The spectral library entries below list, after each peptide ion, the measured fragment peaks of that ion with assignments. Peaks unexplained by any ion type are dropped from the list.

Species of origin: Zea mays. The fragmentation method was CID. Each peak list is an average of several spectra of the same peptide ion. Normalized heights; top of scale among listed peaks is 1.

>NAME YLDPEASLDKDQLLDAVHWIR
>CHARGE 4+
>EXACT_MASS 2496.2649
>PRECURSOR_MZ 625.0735
m/z (Th)	rel. int.	annotation
249.156	0.373	a2
392.175	0.315	b3
474.279	0.370	y3
505.272	0.262	y8++
594.312	0.256	y4-NH3
611.334	0.548	y4
702.701	0.761	y18+++
710.395	0.365	y5
741.037	0.590	y19+++
741.369	1.000	y19+++ isotope
781.434	0.545	y6
804.919	0.137	y13++
896.459	0.858	y7
904.978	0.458	y15++
931.982	0.128	y16-NH3++
940.487	0.283	y16++
941.000	0.554	y16++ isotope
1005.011	0.197	y17++
1005.507	0.346	y17++ isotope
1009.549	0.499	y8
ID confidence: 0.99

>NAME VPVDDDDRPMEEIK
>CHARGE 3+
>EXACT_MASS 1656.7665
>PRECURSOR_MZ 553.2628
m/z (Th)	rel. int.	annotation
260.198	0.096	y2
509.245	0.187	y8++
520.230	0.603	y13+++
542.205	0.090	PVDDD internal
566.758	0.108	y9++
624.269	0.227	y10++
641.274	0.110	b6
672.776	0.101	y11-H2O++
681.784	1.000	y11++
731.315	0.989	y12++
746.364	0.102	y6
779.844	0.844	y13++
1017.488	0.096	y8
ID confidence: 0.99